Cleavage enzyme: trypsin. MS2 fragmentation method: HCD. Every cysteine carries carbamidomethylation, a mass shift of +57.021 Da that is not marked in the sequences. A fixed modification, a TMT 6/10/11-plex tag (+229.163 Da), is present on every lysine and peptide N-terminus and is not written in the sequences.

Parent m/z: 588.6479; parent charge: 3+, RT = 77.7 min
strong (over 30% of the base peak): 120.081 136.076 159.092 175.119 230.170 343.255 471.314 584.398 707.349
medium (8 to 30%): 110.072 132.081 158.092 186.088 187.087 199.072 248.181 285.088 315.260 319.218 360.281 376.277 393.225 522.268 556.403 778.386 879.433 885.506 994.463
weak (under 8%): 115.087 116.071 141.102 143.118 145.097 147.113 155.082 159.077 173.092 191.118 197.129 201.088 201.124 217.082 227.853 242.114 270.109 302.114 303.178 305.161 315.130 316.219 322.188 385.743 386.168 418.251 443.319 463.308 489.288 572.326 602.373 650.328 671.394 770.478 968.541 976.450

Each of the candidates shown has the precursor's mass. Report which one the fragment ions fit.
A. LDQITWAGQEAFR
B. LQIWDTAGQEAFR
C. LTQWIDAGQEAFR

(B)

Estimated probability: 99%
Peak annotations: [(175.119, "y1"), (322.188, "y2"), (393.225, "y3"), (522.268, "y4"), (650.328, "y5"), (707.349, "y6"), (778.386, "y7"), (879.433, "y8"), (994.463, "y9"), (343.255, "b1"), (471.314, "b2"), (584.398, "b3"), (770.478, "b4"), (885.506, "b5"), (158.092, "y1-17"), (305.161, "y2-17"), (976.450, "y9-18"), (968.541, "b6-18"), (315.260, "a1"), (443.319, "a2"), (556.403, "a3"), (145.097, "int. TA-28"), (155.082, "int. TA-18"), (173.092, "int. TA"), (186.088, "int. GQ"), (199.072, "int. DT-18"), (201.088, "int. EA"), (217.082, "int. DT"), (302.114, "int. WD"), (315.130, "int. GQE"), (386.168, "int. AGQE"), (120.081, "imm. F"), (159.092, "imm. W"), (230.170, "cleaved tag")]